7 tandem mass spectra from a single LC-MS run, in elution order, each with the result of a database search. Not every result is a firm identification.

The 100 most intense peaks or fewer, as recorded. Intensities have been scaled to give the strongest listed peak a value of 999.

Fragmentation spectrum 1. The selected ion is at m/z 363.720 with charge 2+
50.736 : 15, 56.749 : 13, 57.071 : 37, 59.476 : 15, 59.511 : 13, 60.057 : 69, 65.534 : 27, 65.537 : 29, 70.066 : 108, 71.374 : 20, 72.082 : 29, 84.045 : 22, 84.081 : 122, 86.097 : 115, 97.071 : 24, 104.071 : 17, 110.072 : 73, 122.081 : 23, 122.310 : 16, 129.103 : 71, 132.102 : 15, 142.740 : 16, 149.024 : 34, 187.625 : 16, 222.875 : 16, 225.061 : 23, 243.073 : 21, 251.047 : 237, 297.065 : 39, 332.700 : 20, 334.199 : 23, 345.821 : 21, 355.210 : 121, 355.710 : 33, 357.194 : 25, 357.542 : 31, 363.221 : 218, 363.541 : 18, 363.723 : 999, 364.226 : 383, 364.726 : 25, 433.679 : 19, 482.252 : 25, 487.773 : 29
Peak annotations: no assignments
Interpretation: not identified
Precursor neutral mass: 725.425 Da

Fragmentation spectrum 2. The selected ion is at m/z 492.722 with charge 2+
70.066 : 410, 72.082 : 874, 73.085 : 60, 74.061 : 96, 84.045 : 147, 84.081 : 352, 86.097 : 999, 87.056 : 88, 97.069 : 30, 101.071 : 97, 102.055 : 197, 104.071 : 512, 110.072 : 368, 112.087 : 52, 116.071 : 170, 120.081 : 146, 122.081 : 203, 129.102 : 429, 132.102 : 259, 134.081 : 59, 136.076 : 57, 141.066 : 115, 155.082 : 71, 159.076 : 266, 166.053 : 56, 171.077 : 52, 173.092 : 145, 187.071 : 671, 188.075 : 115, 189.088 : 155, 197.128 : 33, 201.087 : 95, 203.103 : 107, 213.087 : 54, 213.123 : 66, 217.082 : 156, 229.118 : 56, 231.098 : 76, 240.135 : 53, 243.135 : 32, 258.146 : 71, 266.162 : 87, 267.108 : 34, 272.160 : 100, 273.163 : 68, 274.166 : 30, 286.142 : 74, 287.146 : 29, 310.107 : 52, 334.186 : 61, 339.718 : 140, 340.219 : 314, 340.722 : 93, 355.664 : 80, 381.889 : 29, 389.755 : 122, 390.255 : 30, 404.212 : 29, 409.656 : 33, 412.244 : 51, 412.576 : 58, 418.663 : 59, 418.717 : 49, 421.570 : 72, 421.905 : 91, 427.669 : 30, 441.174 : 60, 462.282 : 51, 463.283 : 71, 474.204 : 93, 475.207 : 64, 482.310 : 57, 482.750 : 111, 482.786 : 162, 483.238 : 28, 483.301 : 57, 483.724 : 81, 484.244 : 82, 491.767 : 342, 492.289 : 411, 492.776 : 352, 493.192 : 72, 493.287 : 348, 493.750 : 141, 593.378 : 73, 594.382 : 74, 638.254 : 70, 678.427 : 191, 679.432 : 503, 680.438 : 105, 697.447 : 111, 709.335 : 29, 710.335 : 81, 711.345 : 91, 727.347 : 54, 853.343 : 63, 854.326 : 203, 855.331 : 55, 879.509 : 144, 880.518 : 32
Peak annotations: 86.097 immonium L/I, 70.066 immonium P, 110.072 immonium H, 132.102 y1, 102.055 immonium E, 217.082 b2, 189.088 a2, 84.045 immonium E-H2O, 87.056 immonium N, 853.343 b8, 441.174 b4, 418.663 b8-NH3++, 229.118 y2-NH3
Interpretation: SESHPNSNL 45%
Precursor neutral mass: 983.429 Da

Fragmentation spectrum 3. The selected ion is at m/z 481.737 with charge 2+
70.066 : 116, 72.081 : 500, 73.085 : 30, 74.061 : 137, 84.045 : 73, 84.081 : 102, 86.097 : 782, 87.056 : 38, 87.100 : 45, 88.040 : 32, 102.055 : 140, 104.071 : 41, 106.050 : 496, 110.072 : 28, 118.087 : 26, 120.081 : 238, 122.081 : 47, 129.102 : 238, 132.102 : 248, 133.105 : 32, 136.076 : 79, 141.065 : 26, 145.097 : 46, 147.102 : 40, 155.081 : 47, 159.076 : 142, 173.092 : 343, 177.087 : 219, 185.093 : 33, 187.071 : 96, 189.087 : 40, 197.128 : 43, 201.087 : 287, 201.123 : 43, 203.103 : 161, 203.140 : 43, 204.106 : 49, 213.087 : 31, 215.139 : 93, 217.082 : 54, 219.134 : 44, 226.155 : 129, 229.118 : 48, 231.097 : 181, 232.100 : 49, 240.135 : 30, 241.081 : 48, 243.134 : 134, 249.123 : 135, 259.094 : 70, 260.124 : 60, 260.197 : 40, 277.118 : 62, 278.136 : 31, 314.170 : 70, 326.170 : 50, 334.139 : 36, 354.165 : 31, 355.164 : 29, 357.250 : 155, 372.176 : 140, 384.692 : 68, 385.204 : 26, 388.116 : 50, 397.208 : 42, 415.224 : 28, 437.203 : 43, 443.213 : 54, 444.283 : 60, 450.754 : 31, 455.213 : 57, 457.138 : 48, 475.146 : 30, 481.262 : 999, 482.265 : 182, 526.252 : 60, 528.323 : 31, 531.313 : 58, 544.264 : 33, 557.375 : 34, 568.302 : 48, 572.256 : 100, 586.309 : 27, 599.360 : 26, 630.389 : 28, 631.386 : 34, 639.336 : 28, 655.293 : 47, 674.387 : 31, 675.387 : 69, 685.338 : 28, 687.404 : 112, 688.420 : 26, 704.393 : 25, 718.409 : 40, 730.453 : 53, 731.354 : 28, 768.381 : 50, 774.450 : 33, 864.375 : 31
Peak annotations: 86.097 immonium L/I, 106.050 y1, 173.092 a2, 201.087 b2, 177.087 y2, 159.076 y2-H2O, 372.176 EIE internal, 102.055 immonium E, 74.061 immonium T, 572.256 b5, 84.045 immonium E-H2O, 314.170 b3, 260.124 y3-H2O, 443.213 b4, 768.381 b7-H2O, 87.100 immonium L/I isotope, 544.264 a5, 88.040 y1-H2O, 278.136 y3, 354.165 EIE-H2O internal, 685.338 b6
Interpretation: AEIEELTAS 85% / EEIAETLAS 5%
The evidence is split between these peptides.
PTMs: none; Calculated monoisotopic mass: 961.4604 Da; Precursor neutral mass: 961.459 Da

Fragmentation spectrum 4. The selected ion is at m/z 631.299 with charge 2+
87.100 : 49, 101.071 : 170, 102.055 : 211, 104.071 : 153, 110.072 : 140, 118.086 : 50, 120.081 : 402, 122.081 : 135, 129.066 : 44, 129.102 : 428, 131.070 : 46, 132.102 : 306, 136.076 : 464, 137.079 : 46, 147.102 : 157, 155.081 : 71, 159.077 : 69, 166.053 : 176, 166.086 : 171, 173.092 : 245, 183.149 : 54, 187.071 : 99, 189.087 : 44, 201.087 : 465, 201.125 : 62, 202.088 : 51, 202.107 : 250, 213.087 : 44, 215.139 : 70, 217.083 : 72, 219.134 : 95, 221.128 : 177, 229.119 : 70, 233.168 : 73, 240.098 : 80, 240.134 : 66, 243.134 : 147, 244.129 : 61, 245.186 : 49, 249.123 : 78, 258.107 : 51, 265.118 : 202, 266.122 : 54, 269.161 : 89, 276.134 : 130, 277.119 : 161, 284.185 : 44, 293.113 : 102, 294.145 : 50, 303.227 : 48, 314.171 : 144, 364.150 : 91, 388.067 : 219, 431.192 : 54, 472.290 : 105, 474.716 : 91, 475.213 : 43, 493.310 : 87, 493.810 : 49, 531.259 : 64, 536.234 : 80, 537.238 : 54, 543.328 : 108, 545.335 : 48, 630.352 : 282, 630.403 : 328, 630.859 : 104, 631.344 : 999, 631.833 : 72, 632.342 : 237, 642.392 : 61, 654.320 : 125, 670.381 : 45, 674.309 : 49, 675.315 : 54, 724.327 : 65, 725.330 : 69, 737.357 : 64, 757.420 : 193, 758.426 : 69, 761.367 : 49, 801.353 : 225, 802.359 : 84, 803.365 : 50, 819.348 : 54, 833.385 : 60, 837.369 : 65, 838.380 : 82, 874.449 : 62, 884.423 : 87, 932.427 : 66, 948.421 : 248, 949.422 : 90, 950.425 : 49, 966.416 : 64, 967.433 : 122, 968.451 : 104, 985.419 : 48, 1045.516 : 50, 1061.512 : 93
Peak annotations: 201.087 b2, 120.081 immonium F, 132.102 y1, 948.421 y7, 173.092 a2, 801.353 y6, 102.055 immonium E, 101.071 immonium Q, 314.171 b3, 110.072 immonium H, 654.320 y5, 1061.512 y8, 474.716 y7++, 949.422 y7 isotope, 269.161 y2, 884.423 y7-CH4SO, 802.359 y6 isotope, 531.259 y8++, 737.357 y6-CH4SO, 537.238 ELFM[+15.9949] internal, 202.088 b2 isotope, 803.365 y6 2nd isotope, 950.425 y7 2nd isotope, 475.213 y7++ isotope
Interpretation: AELFM[+15.9949]EQQHL 95%
PTMs: oxidation on M5; Calculated monoisotopic mass: 1260.5809 Da; Precursor neutral mass: 1260.583 Da

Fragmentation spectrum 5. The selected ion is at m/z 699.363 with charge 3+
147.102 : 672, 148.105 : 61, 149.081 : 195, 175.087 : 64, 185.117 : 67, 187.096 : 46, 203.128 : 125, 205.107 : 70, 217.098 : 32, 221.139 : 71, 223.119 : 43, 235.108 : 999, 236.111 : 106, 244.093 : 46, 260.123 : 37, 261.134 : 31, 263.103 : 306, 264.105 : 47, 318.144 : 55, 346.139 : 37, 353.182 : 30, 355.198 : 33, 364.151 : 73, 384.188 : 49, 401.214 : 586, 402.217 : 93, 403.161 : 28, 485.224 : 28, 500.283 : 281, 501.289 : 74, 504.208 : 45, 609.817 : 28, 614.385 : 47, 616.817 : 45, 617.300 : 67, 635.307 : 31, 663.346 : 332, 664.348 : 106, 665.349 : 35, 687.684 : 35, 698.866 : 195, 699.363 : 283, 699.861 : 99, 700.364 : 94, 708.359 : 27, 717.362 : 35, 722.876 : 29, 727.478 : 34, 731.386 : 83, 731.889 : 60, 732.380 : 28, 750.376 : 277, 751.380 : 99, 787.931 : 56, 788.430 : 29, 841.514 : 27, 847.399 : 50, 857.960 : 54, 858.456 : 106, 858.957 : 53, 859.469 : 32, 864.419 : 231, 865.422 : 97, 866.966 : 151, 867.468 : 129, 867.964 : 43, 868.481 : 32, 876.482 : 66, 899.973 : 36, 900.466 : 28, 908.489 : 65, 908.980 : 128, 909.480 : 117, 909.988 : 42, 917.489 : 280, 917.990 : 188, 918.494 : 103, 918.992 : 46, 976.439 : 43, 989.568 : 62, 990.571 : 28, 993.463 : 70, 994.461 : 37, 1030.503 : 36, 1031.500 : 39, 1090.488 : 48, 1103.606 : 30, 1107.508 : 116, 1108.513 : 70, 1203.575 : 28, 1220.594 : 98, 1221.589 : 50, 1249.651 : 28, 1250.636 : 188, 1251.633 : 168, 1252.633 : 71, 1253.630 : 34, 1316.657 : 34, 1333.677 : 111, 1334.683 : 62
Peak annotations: no assignments
Interpretation: no reliable match
Precursor neutral mass: 2095.067 Da

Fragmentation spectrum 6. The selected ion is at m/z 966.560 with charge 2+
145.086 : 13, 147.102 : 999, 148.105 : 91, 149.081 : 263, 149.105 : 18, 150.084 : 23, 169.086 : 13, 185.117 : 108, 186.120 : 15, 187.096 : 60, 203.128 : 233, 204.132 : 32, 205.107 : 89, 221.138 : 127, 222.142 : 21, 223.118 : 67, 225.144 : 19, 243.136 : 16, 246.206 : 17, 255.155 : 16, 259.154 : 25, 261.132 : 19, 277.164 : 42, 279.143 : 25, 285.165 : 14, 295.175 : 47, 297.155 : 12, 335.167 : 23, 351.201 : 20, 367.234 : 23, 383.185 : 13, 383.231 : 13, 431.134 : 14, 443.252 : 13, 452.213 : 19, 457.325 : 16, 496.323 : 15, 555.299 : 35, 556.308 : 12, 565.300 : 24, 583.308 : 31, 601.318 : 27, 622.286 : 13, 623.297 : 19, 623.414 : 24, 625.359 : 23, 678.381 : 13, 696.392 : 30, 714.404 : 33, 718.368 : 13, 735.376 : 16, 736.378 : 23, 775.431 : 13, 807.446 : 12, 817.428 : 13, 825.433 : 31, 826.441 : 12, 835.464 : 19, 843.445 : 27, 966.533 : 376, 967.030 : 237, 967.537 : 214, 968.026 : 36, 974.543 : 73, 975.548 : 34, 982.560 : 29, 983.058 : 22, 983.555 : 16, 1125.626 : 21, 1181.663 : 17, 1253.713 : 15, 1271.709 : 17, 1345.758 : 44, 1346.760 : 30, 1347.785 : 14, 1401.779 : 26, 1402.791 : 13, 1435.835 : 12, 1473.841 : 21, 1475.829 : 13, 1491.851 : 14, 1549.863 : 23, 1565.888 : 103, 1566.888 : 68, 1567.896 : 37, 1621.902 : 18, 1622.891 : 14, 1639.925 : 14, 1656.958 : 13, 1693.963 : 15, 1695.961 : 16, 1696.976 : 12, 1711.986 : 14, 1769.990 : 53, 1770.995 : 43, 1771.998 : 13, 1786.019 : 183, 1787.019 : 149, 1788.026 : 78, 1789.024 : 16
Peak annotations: no assignments
Interpretation: no peptide assigned
Precursor neutral mass: 1931.105 Da

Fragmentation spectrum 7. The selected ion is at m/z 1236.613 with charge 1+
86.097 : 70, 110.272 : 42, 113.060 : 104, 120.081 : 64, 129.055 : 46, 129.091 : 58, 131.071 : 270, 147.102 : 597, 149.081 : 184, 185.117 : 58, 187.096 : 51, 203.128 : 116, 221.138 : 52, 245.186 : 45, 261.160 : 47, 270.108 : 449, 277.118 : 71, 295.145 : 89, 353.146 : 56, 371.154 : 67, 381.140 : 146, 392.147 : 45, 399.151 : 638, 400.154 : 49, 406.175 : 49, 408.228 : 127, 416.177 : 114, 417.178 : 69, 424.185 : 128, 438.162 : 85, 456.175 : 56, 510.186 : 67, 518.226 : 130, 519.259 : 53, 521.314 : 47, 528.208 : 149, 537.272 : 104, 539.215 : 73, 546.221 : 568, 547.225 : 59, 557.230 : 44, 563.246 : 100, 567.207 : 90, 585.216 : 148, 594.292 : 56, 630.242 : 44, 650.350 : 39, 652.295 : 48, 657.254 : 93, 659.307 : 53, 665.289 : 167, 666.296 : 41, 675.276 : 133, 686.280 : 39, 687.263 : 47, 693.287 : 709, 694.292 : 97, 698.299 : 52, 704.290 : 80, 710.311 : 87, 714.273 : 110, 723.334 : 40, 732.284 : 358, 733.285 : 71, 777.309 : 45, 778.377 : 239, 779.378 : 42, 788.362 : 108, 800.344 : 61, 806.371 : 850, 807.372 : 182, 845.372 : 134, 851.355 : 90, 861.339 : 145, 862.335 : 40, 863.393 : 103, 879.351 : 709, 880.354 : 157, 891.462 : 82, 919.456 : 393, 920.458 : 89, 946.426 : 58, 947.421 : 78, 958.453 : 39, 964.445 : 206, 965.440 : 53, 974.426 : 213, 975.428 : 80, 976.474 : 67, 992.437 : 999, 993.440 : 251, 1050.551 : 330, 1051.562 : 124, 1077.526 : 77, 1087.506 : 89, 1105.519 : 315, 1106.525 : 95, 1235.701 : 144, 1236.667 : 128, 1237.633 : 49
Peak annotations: 992.437 b9, 693.287 PGDEFF internal, 879.351 b8, 399.151 EPGD internal, 546.221 PGDEF internal, 270.108 PGD internal, 732.284 b7, 1050.551 y9, 1105.519 b10, 993.440 b9 isotope, 974.426 b9-H2O, 964.445 a9, 880.354 b8 isotope, 585.216 b6, 861.339 b8-H2O, 424.185 EFF internal, 408.228 FFI internal, 1051.562 y9 isotope, 714.273 b7-H2O, 537.272 EFFI internal, 694.292 PGDEFF internal isotope, 1106.525 b10 isotope, 567.207 b6-H2O, 851.355 a8, 1087.506 b10-H2O, 438.162 b5-H2O, 704.290 a7, 975.428 b9-H2O isotope, 1077.526 a10, 539.215 DEFF internal, 733.285 b7 isotope, 86.097 immonium L/I, 120.081 immonium F, 547.225 PGDEF internal isotope, 456.175 b5, 965.440 a9 isotope, 406.175 EFF-H2O internal, 400.154 EPGD internal isotope, 521.314 FFII internal, 245.186 y2, 392.147 DEF internal
Interpretation: GEPGDEFFIIL 95%
PTMs: none; Calculated monoisotopic mass: 1235.6074 Da; Precursor neutral mass: 1235.606 Da

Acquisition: The sample was taken from Homo sapiens. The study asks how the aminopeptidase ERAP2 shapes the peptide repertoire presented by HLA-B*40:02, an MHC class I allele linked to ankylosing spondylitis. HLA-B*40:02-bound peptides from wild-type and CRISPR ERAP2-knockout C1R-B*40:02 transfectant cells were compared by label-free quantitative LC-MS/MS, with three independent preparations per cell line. Sample conditions: strain: HMy2.C1R transfected with HLA-B*40:02; material: B lymphoblastoid cells; extract: HLA class I-bound peptides (W6/32 immunoaffinity, acid elution). No digest: the peptides were measured without adding a protease. The instrument in this experiment was Q Exactive; ions were fragmented by HCD.